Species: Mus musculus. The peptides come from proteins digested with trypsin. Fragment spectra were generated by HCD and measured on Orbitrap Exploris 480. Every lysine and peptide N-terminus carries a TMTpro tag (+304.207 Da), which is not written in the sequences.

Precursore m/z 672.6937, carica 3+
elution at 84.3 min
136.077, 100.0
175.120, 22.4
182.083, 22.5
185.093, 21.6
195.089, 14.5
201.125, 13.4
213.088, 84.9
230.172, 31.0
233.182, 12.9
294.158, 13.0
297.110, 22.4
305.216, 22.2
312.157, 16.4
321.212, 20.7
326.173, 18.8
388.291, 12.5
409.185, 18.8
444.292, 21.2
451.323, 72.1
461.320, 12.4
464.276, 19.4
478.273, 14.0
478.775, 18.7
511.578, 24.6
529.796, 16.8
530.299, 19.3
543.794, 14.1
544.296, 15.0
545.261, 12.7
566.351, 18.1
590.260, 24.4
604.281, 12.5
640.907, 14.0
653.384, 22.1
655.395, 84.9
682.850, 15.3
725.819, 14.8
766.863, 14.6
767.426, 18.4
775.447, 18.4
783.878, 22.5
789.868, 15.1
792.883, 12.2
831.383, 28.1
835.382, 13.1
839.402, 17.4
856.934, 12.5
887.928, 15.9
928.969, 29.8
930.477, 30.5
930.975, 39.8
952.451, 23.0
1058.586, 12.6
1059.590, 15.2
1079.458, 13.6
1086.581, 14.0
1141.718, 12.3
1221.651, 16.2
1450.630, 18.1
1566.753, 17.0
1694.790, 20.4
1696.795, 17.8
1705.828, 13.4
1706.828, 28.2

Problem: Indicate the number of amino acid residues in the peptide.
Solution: Peptide length = 11 residues.

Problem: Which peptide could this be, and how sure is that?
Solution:
1. RPYAYMYNSDK (99%)

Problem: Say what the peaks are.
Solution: Imm-Y = 136.077, intact tag = 305.216, y1 = 451.323, b1 = 461.320, b5^2 = 478.273, b6^2 = 543.794, b6^2 M+1 = 544.296, y2 = 566.351, y3 = 653.384, y4 = 767.426, b4-NH3 = 775.447, a6 = 1058.586, a6 M+1 = 1059.590, b6 = 1086.581

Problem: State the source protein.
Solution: Kinesin-like protein KIF1A (Kif1a, P33173), residues 1606 to 1616.

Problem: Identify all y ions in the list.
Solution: y1, y2, y3 and y4.